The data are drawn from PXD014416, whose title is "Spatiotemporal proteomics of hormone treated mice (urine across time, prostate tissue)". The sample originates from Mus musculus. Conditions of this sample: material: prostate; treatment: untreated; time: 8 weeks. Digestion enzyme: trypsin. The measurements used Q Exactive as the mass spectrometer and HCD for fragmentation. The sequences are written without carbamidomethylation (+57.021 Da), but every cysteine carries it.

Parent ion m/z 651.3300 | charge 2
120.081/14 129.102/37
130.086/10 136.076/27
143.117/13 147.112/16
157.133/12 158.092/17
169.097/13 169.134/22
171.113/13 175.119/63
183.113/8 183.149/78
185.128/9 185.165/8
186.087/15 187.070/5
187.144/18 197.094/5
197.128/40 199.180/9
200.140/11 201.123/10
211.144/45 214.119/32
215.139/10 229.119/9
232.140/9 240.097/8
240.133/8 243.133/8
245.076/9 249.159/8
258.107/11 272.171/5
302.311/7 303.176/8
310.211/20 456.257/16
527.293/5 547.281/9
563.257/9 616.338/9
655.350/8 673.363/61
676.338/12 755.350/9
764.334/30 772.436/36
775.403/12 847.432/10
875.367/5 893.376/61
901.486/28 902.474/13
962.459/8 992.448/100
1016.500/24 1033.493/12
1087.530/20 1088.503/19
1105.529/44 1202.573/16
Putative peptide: VPIVENSLCDR
Posterior probability: 0.99
Alternative assignments: -
Modified residues: only the fixed ones; Elemental formula: C54H92N16O19S; Intensity explained: 37%; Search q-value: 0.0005; Measured neutral mass: 1300.645 Da; Stretches of unproven order: N6-S7, L8-D10
Labelled peaks: 992.448 (y8); 175.119 (y1); 893.376 (y7); 1105.529 (y9); 197.128 (b2); 764.334 (y6); 169.134 (a2); 310.211 (b3); 1087.530 (y9-18); 1088.503 (y9-17); 158.092 (y1-17); 1202.573 (y10); 563.257 (y4); 875.367 (y7-18)
Probably co-isolated: VAVADYVEPSPR (2+, m/z 651.84): 171.113 (b2); 272.171 (y2); 456.257 (y4); 847.432 (y7); 962.459 (y8); 1033.493 (y9)